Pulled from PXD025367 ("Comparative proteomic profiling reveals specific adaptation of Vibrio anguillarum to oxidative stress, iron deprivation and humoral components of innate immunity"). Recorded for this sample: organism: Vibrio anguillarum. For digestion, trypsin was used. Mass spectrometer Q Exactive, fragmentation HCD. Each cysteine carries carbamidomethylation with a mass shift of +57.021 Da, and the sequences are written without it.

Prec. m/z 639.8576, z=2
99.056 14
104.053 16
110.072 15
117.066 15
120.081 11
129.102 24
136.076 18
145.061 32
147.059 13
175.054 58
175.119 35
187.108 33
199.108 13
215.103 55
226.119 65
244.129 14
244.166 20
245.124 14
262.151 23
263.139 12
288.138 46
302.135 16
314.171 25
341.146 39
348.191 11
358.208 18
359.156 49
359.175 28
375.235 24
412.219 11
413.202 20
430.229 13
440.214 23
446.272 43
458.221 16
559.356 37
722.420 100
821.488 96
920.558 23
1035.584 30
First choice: GSVDVVYLALSR - very strong
Calculated monoisotopic mass: 1277.6980 Da | Explained intensity: 75% | Precursor neutral mass: 1277.701 Da
Peak identities:
117.07 a2+
136.08 immonium Y
145.06 b2+
175.12 y1+
187.11 int(SV)
215.10 int(VD)
226.12 b3-H2O+
244.13 b3+
245.12 y2-NH3+
262.15 y2+
263.14 int(VY)
302.14 int(SVD)
314.17 int(VDV)
341.15 b4-H2O+
348.19 int(YLA)
358.21 y3-NH3+
359.16 b4+
375.24 y3+
430.23 a5+
440.21 b5-H2O+
446.27 y4+
458.22 b5+
559.36 y5+
722.42 y6+
821.49 y7+
920.56 y8+
1035.58 y9+